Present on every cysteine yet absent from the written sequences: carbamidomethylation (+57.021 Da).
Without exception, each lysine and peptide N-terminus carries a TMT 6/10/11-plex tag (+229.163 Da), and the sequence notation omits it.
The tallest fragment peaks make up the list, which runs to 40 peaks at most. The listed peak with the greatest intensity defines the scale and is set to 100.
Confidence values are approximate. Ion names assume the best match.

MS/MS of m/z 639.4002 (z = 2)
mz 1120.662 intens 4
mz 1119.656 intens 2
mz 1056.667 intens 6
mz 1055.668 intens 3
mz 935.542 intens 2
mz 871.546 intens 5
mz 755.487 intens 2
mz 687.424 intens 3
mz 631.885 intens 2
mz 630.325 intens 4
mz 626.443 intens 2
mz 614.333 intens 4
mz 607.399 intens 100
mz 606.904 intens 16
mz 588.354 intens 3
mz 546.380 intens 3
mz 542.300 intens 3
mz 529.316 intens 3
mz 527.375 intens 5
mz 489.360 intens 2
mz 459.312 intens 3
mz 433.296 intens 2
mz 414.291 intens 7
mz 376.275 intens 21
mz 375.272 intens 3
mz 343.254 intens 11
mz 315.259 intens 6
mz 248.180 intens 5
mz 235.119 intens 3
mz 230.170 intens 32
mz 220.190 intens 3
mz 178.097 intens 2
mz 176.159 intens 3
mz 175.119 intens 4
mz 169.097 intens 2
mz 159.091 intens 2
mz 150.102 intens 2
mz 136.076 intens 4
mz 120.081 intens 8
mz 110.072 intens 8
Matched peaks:
ion	m/z
tag ion	230.170
a_1	315.259
b_1	343.254
y_1	376.275
b_2	414.291
y_2-64	459.312
b_3	527.375
y_3-64	588.354
prec-64^2	607.399
b_4	626.443
y_4-64	687.424
b_5	755.487
y_6-64	871.546
y_6	935.542
Proposed sequence: IAIVEM(+15.99)K
Reliability: high, 99%
Monoisotopic mass: 1276.7830 Da
Precursor error: +2.2 ppm
Explained intensity: 66%
Cleavages seen: 6 of 6
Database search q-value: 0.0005
Neutral mass: 1276.786 Da
Residues whose order the peaks leave open: none

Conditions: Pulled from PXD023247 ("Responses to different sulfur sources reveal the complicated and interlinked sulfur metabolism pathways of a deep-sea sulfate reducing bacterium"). In terms of species, the sample is from Oceanidesulfovibrio marinus. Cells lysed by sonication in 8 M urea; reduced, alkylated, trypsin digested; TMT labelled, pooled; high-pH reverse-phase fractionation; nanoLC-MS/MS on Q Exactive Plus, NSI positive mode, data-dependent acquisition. Experimental condition: run type: fraction series; strain: CS1; material: cells. Digestion: trypsin. The instrument in this experiment was Q Exactive Plus; ions were fragmented by HCD.